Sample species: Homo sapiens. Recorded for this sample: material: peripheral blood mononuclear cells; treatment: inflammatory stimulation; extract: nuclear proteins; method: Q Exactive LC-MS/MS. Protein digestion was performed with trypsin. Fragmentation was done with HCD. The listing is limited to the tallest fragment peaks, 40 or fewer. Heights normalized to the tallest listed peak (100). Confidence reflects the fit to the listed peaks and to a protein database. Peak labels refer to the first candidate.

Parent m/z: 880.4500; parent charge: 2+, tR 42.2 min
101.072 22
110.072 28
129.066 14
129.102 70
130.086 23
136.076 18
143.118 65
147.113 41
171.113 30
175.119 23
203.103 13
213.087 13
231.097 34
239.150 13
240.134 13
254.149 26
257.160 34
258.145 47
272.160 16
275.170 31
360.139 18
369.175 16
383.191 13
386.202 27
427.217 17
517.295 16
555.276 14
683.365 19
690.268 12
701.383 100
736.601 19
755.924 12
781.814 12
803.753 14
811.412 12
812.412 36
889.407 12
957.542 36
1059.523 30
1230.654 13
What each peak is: y(1) at 147.113, y(2) at 275.170, y(4) at 517.295, y(6) at 701.383, y(8) at 957.542, y(10) at 1230.654, b(2) at 171.113, b(3) at 272.160, b(6) at 690.268, b(9) at 1059.523, y(1)-H2O at 129.102, y(1)-NH3 at 130.086, y(2)-H2O at 257.160, y(2)-NH3 at 258.145, y(3)-H2O at 386.202, y(6)-H2O at 683.365, y(7)-NH3 at 812.412, b(3)-H2O at 254.149, b(4)-H2O at 383.191, a(2) at 143.118, internal-TE-CO at 203.103, internal-TE-H2O at 213.087, internal-TE at 231.097, internal-TEE at 360.139, internal-PSLE at 427.217, internal-PSLEQ at 555.276, imm. Q at 101.072
Leading candidate: GITEEC[Carbamidomethyl]LKQPSLEQK
Probability: 0.99
Formula: C74H126N20O27S
Monoisotopic mass: 1758.8822 Da
Mass error: +1.8 ppm
Matched intensity: 80%
Protein: Apoptotic chromatin condensation inducer in the nucleus (ACIN1, Q9UKV3)
Neutral mass: 1758.885 Da